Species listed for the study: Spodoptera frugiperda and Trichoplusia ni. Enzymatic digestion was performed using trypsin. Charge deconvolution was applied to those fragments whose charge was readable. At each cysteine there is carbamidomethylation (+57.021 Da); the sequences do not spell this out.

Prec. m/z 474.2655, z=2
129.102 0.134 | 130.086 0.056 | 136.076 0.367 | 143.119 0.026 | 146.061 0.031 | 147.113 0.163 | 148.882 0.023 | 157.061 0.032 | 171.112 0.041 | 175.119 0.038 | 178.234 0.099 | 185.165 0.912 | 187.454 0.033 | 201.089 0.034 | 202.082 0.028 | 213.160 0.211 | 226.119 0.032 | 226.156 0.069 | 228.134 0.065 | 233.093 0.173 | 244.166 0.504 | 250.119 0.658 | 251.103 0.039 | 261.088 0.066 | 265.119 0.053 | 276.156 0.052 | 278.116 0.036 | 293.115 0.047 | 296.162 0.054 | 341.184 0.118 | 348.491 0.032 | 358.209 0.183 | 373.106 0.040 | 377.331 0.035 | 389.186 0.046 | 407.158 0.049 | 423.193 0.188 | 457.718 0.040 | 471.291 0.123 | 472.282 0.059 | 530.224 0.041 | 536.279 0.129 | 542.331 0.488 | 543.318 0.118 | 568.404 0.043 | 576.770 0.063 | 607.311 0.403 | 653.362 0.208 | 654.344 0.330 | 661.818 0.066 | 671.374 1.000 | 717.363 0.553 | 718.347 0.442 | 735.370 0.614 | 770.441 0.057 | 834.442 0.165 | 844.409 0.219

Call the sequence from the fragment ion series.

The precursor at m/z 474.2655 with charge 2+ has a neutral mass of 946.516 Da.

In the y series, reading runs from the C-terminus and begins at water plus a proton (19.018):
y1 147.113: +128.095 = K
y2 276.156: +129.043 = E
y3 423.193: +147.037 = M(+15.99)
y4 536.279: +113.086 = L/I
y5 607.311: +71.032 = A
y6 735.370: +128.059 = Q
y7 834.442: +99.072 = V
Mass difference, last y ion to MH+: 113.08 = L/I

Record: peptide IVQALM(+15.99)EK, matched; mass 946.516 Da, calculated. The masses do not tell L from I, so that choice is not read from the ladders.

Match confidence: firm
Peak identities: 129.102 [y1-H2O], 130.086 [y1-NH3], 147.113 [y1], 185.165 [a2], 213.160 [b2], 276.156 [y2], 423.193 [y3], 472.282 [y4-CH4SO], 536.279 [y4], 543.318 [y5-CH4SO], 607.311 [y5], 671.374 [y6-CH4SO], 717.363 [y6-H2O], 718.347 [y6-NH3], 735.370 [y6], 770.441 [y7-CH4SO], 834.442 [y7]